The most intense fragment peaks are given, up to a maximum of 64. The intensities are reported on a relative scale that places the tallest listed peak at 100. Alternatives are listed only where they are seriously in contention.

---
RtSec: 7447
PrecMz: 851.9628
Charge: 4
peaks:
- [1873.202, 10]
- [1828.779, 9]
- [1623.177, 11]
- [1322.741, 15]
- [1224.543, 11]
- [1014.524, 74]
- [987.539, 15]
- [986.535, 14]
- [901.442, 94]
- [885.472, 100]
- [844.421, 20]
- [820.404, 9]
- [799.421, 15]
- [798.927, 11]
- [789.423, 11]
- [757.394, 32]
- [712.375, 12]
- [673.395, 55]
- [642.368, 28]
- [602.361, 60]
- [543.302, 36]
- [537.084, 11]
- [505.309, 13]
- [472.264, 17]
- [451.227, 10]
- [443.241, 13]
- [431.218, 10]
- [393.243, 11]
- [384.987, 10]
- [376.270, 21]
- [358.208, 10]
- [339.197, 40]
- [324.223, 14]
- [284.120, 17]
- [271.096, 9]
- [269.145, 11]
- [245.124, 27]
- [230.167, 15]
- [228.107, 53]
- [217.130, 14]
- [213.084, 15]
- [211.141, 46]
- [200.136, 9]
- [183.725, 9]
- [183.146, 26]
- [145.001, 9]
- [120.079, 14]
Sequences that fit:
1. (+229.16)-GGQAVDSGIPLLSVSDPFIPLQVPDAPEK(+229.16) (90%)
Formula: C149[13C]8H252N34[15N]2O47; Calculated mass: 3403.8645 Da; Mass error: -12.4 ppm; Bonds covered: 13 of 28; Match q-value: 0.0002; Organism: Mus musculus; Measured neutral mass: 3403.822 Da; Stretches of unproven order: G1-Q3, P10-I19, P20-V23, P24-D25
Explained peaks:
- y1, 376.270
- y2, 505.309
- y3, 602.361
- y4, 673.395
- y6, 885.472
- y6^2+, 443.241
- y10, 1322.741
- b3, 472.264
- b4, 543.302
- b5, 642.368
- b6, 757.394
- b7, 844.421
- b8, 901.442
- b9, 1014.524
- a9, 986.535
- int(IP-CO), 183.146
- int(IP), 211.141
- int(DP), 213.084
- int(PF-CO), 217.130
- int(PF), 245.124
- int(PDA), 284.120
- int(IPL), 324.223
- int(PLQ), 339.197
- int(PFI), 358.208
- F immonium, 120.079
- whole tag, 230.167
- a9 13C, 987.539

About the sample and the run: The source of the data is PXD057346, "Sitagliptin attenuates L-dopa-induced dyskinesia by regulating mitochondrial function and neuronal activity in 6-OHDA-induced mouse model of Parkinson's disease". The sample under study is from Mus musculus. Conditions of this sample: run type: fraction series; material: striatum; mixed conditions: vehicle + L-dopa and sitagliptin + L-dopa; fraction: fraction 07. Digestion: trypsin. Spectra were recorded on Orbitrap Exploris 240 using HCD fragmentation.